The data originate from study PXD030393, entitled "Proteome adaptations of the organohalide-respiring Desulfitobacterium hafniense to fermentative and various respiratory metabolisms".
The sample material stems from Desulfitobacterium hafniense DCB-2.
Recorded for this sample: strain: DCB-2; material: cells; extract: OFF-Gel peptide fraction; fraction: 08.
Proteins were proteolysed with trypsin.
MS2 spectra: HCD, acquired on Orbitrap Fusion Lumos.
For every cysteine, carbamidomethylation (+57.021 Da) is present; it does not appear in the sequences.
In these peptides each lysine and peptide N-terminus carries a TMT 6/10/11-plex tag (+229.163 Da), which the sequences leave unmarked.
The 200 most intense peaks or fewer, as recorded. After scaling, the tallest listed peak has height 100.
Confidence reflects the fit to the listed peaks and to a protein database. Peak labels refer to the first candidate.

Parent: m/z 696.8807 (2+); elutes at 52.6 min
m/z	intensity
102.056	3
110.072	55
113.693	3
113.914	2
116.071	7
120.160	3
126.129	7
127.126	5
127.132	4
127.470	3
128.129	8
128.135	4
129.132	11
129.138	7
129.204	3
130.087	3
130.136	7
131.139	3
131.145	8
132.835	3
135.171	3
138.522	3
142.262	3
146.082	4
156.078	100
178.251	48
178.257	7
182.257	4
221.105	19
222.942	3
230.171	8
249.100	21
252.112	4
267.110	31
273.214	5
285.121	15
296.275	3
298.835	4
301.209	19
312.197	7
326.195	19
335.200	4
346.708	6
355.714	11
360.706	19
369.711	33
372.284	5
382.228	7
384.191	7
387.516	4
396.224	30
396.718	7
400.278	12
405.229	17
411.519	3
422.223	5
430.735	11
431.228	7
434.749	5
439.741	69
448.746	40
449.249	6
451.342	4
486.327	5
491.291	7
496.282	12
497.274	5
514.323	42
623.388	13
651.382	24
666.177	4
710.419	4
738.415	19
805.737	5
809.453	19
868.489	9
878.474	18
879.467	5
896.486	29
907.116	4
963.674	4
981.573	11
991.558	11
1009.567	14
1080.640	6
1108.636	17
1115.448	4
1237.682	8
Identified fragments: 156.078 y1 +H, 285.121 y2 +E, 384.191 y3 +V, 497.274 y4 +L, 301.209 b1 +A, 400.278 b2 +V, 514.323 b3 +N, 651.382 b4 +H, 738.415 b5 +S, 369.711 b5++, 809.453 b6 +A, 405.229 b6++, 896.486 b7 +S, 448.746 b7++, 1009.567 b8 +L, 1108.636 b9 +V, 1237.682 b10 +E, 267.110 y2-H2O, 360.706 b5-H2O++, 396.224 b6-H2O++, 396.718 b6-NH3++, 878.474 b7-H2O, 439.741 b7-H2O++, 991.558 b8-H2O, 496.282 b8-H2O++, 273.214 a1, 372.284 a2, 486.327 a3, 623.388 a4, 710.419 a5, 868.489 a7, 981.573 a8, 1080.640 a9, 252.112 int. NH, 102.056 imm(E), 110.072 imm(H), 230.171 intact tag, 126.129 reporter, 127.126 reporter, 127.132 reporter, 128.129 reporter, 128.135 reporter, 129.132 reporter, 129.138 reporter, 130.136 reporter, 131.139 reporter, 131.145 reporter, 449.249 b7++ M+1
First choice: AVNHSASLVEH
Reliability: confident, 99%
Molecular formula: C57[13C]4H98N17[15N]O19; Error: +7.8 ppm; Intensity explained: 75%; Bond coverage: 10 of 10; Taxon: Desulfitobacterium hafniense; Residues the ladder does not order: none